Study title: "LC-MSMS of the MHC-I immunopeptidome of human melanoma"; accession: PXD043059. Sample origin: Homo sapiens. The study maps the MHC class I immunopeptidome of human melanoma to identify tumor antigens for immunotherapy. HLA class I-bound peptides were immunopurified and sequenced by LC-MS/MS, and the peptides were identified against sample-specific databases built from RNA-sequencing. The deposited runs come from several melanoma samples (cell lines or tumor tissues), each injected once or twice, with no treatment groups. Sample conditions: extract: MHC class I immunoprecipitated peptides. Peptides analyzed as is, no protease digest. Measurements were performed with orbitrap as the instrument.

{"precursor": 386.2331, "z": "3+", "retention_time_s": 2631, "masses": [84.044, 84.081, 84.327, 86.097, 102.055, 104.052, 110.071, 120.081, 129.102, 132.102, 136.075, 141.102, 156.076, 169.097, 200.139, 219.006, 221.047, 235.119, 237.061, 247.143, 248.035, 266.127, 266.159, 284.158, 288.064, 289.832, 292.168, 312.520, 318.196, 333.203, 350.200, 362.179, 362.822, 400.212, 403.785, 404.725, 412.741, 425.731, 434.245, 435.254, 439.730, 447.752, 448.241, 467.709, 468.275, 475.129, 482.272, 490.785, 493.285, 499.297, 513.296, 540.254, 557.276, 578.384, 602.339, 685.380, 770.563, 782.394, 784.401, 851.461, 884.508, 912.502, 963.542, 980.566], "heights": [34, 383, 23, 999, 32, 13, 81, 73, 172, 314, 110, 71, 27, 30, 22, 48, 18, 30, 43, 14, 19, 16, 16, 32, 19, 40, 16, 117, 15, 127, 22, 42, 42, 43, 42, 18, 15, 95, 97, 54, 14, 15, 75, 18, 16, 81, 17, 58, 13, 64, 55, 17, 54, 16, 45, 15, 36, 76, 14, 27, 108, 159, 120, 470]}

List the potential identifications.
KYQHKNLLI
Match probability: 99%

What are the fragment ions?
84.04: imm Q-17
84.08: imm K-17
86.10: imm L/I
110.07: imm H
132.10: y1
136.08: imm Y
266.16: internal HK
292.17: b2
400.21: b6(2+)
447.75: b7-18(2+)
448.24: b7-17(2+)
493.29: internal HKNL
513.30: b8(2+)
540.25: b4-17
557.28: b4
685.38: b5
782.39: b6-17
884.51: a7
912.50: b7